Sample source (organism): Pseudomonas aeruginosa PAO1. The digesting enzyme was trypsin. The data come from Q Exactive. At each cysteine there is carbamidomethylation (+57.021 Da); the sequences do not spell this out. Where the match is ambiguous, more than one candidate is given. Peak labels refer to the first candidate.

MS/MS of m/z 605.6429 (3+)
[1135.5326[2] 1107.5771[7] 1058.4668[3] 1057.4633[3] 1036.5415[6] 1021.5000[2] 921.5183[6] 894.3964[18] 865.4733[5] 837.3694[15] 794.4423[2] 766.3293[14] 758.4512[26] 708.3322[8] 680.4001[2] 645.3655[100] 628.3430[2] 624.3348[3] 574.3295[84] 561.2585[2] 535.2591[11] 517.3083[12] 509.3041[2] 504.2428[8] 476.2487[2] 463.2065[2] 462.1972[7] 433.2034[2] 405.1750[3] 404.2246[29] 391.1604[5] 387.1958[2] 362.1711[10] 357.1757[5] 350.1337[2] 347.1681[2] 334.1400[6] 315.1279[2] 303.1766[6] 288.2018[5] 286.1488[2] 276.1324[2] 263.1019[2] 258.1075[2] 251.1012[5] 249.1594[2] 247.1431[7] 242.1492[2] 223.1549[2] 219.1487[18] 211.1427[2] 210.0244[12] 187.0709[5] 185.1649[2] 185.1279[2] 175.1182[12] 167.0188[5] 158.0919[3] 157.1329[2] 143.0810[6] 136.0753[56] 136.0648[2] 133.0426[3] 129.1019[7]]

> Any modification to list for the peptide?
The answer is no.

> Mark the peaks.
y1 +R = 175.12 | y2 +Q = 303.18 | y3 +T = 404.22 | y4 +L = 517.31 | y5 +G = 574.33 | y6 +A = 645.37 | y7 +L = 758.45 | y8 +Y = 921.52 | y9 +D = 1036.54 | y10 +A = 1107.58 | b2 +VF = 247.14 | b3 +D = 362.17 | b4 +A = 433.20 | b5 +A = 504.24 | b6 +G = 561.26 | b7 +F = 708.33 | b9 +AD = 894.40 | b10 +Y = 1057.46 | y1-NH3 = 158.09 | y2-NH3 = 286.15 | y3-NH3 = 387.20 | y6-NH3 = 628.34 | a2 = 219.15 | a5 = 476.25 | int. AA = 143.08 | int. LA-CO = 157.13 | int. LA = 185.13 | int. DA = 187.07 | int. LAG = 242.15 | int. DAA = 258.11 | int. FD = 263.10 | int. AGF = 276.13 | int. DAAG = 315.13 | int. FDA = 334.14 | int. AAGF = 347.17 | int. ADY = 350.13 | int. GFAD = 391.16 | int. FDAA = 405.18 | Y immonium = 136.08 | b10+i = 1058.47

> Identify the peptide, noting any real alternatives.
  VFDAAGFADYLAGLTQR (firm)

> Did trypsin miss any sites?
Missed sites: 0.

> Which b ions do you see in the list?
b2, b3, b4, b5, b6, b7, b9 and b10.